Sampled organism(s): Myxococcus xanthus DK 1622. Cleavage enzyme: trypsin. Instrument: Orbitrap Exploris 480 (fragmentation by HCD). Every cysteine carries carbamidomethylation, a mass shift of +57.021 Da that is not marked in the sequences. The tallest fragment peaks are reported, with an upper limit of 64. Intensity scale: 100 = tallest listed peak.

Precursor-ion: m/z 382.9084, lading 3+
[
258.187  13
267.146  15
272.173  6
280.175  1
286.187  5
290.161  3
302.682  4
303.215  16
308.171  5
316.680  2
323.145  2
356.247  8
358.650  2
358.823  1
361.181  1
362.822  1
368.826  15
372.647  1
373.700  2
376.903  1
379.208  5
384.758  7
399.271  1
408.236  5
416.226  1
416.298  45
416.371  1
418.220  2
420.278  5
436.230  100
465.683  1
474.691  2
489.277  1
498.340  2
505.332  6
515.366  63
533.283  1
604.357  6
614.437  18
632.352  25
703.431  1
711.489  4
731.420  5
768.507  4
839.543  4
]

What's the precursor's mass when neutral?
In daltons, 1145.703, from (m/z − 1.00728) × 3.

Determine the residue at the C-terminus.
That is arginine (R).

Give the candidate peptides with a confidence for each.
HGLAGPVVIKR 99%

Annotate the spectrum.
303.22: y2
416.30: y3
515.37: y4
258.19: y4^2
614.44: y5
711.49: y6
356.25: y6^2
768.51: y7
384.76: y7^2
839.54: y8
420.28: y8^2
505.33: y10^2
308.17: b3
379.21: b4
436.23: b5
533.28: b6
267.15: b6^2
632.35: b7
316.68: b7^2
731.42: b8
286.19: y2-NH3
399.27: y3-NH3
498.34: y4-NH3
290.16: b3-H2O
418.22: b5-H2O
280.18: a3
408.24: a5
604.36: a7
376.90: parent-H2O^3